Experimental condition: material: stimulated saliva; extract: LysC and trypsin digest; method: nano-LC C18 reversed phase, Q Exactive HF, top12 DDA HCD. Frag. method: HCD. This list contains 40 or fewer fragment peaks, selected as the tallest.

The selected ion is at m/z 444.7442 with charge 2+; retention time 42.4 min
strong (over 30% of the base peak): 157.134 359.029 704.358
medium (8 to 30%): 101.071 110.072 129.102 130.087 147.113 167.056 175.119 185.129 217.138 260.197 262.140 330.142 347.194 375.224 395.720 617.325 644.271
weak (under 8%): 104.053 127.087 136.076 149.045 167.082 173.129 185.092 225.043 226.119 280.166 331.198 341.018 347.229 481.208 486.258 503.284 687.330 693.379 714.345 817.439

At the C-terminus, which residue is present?
K, lysine.

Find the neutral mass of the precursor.
M = (m/z − 1.00728) × 2 = 887.474 Da.

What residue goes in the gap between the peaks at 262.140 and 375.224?
The separation is 113.084, consistent with leucine or isoleucine (L/I) at residue mass 113.084.

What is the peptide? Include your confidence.
ALSNQLN[Deamidated]K, 99%

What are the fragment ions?
y1 = 147.11, y2 = 262.14, y3 = 375.22, y4 = 503.28, y5 = 617.33, y6 = 704.36, y7 = 817.44, b2 = 185.13, y1-H2O = 129.10, y1-NH3 = 130.09, y4-NH3 = 486.26, y6-NH3 = 687.33, a2 = 157.13, internal-SNQ = 330.14, imm. Q = 101.07

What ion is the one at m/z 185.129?
The ion at m/z 185.129 is b2, corresponding to the first 2 residues (AL), charge 1+.